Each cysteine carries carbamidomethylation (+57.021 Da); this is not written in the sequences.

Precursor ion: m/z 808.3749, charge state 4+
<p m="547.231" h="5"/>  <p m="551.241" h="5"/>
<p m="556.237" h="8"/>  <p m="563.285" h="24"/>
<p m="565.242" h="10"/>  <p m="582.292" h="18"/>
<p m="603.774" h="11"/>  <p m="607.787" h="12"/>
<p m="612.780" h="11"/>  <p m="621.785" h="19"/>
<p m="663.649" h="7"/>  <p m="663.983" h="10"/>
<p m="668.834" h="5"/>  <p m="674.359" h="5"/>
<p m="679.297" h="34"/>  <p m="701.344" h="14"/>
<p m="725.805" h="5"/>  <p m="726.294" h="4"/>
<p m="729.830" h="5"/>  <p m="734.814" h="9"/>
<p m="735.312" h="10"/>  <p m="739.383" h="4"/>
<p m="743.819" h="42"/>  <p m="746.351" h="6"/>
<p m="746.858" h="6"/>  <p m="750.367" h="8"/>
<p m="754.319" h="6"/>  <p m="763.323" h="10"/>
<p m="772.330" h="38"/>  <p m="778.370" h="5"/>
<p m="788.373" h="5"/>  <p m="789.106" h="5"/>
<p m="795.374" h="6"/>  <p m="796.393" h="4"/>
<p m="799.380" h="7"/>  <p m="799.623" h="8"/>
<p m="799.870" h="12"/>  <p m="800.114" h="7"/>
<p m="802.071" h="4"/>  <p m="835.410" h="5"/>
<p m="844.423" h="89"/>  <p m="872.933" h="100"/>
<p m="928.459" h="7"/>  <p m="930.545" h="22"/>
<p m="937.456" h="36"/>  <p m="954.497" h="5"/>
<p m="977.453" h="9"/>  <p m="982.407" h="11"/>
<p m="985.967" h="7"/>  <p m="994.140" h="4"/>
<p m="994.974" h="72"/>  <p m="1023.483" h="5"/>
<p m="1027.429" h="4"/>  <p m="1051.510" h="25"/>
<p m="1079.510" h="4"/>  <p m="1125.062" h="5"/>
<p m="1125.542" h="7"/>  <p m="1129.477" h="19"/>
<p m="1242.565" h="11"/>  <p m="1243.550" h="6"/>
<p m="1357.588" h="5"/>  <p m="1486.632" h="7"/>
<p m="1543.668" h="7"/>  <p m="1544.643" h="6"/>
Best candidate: YSEERESTFLDEGPNEQEITPLQHT(fo)PR - 20% or YSEERESTFLDEGPNEQEIT(fo)PLQHTPR - 15% or other - 65%
The fragments leave the site open.
Precursor neutral mass: 3229.470 Da
Annotation for the leading candidate:
| m/z | ion |
|---|---|
| 872.933 | y15²⁺ |
| 844.423 | y14²⁺ |
| 994.974 | y17²⁺ |
| 743.819 | b12²⁺ |
| 772.330 | b13²⁺ |
| 937.456 | y16²⁺ |
| 679.297 | b11²⁺ |
| 1051.510 | y18²⁺ |
| 563.285 | y14³⁺ |
| 621.785 | b10²⁺ |
| 1129.477 | b9 |
| 582.292 | y15³⁺ |
| 701.344 | y18³⁺ |
| 612.780 | b10-H2O²⁺ |
| 982.407 | b8 |
| 1242.565 | b10 |
| 565.242 | b9²⁺ |
| 663.983 | y17³⁺ isotope |
| 735.312 | b12-NH3²⁺ |
| 763.323 | b13-H2O²⁺ |
| 734.814 | b12-H2O²⁺ |
| 556.237 | b9-H2O²⁺ |
| 750.367 | y19³⁺ |
| 663.649 | y17³⁺ |
| 1543.668 | b13 |
| 985.967 | y17-H2O²⁺ |
| 928.459 | y16-H2O²⁺ |
| 1486.632 | b12 |
| 835.410 | y14-H2O²⁺ |
| 674.359 | y11²⁺ |
| 1357.588 | b11 |
| 994.140 | y25³⁺ |

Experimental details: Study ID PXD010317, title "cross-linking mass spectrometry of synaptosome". The sample material stems from Mus musculus. Recorded for this sample: run type: fraction series; strain: C57BL/6; material: hippocampus; extract: synaptosome fraction; treatment: DSSO cross-linking; fraction: SCX fraction 17. Digestion enzyme: trypsin. Acquired on LTQ Orbitrap Elite with CID.